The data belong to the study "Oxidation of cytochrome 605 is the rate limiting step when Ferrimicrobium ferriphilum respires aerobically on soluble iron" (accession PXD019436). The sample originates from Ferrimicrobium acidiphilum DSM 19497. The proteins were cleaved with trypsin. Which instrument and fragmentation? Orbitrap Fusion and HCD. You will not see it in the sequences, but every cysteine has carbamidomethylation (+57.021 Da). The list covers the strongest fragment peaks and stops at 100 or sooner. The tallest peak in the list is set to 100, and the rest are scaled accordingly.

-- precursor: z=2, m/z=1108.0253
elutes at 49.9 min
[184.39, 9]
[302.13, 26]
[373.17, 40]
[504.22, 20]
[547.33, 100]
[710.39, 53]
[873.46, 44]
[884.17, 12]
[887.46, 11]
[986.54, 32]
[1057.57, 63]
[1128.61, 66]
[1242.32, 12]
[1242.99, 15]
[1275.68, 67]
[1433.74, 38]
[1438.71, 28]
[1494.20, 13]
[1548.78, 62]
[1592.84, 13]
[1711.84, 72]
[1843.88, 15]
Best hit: SDVAMYDSAFAALYYPW(kyn)IK
How sure: 0.85
PTMs: oxidation to kynurenine on W17 | Chemical formula: C105H147N21O30S | Calculated mass: 2214.0343 Da | Error: +0.8 ppm | Share of listed intensity explained: 84% | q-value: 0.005 | Protein match: Phage tail sheath protein (FEAC_28460, A0A0D8FR14) | Protein positions: 304-322 | Neutral mass: 2214.036 Da
Fragment ions:
y4 547.33
y5 710.39
y6 873.46
y7 986.54
y8 1057.57
y9 1128.61
y10 1275.68
y12 1433.74
y13 1548.78
y14 1711.84
b3 302.13
b4 373.17
b5 504.22